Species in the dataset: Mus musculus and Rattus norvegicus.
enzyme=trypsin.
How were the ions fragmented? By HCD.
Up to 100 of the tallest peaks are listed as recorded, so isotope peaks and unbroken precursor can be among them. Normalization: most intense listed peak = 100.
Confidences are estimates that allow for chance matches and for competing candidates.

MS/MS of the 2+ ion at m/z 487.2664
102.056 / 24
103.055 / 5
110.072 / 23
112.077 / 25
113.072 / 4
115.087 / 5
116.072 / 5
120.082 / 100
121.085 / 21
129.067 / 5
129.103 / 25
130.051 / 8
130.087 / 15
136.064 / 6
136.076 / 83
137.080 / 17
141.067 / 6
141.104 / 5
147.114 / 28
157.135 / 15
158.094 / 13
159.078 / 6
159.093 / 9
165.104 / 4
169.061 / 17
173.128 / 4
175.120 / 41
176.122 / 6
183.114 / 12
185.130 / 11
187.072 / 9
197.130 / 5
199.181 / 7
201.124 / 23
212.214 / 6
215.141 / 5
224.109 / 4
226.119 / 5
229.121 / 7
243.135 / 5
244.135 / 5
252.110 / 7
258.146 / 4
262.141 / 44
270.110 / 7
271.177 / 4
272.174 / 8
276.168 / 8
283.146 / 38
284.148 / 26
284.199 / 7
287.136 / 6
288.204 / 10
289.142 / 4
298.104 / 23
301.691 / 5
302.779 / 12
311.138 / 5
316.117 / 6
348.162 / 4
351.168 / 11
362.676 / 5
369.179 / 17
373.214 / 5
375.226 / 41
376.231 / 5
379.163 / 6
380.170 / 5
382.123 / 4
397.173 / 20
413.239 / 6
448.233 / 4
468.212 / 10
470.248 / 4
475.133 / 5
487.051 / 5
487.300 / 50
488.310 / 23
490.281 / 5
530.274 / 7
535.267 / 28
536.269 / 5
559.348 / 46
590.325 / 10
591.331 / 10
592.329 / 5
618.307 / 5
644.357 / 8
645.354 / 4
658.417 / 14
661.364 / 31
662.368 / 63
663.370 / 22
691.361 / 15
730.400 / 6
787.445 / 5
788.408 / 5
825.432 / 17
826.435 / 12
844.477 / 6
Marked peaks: 559.348 (y5) | 262.141 (y2) | 375.226 (y3) | 147.114 (y1) | 129.103 (y1-H2O) | 102.056 (a1) | 298.104 (b3-H2O) | 397.173 (b4-H2O) | 169.061 (b2-H2O) | 130.087 (y1-NH3) | 658.417 (y6) | 468.212 (b5-H2O) | 187.072 (b2) | 284.199 (int(VAI)) | 844.477 (y8) | 413.239 (int(EVAI)) | 316.117 (b3) | 159.078 (a2) | 376.231 (y3 iso1)
Peptide: EGEVAIIDK
Est. probability: 0.99
Precursor mass error: +5.6 ppm
Share of listed intensity explained: 25%
Backbone bonds with an ion: 7 of 8
Stretches of unproven order: A5-I6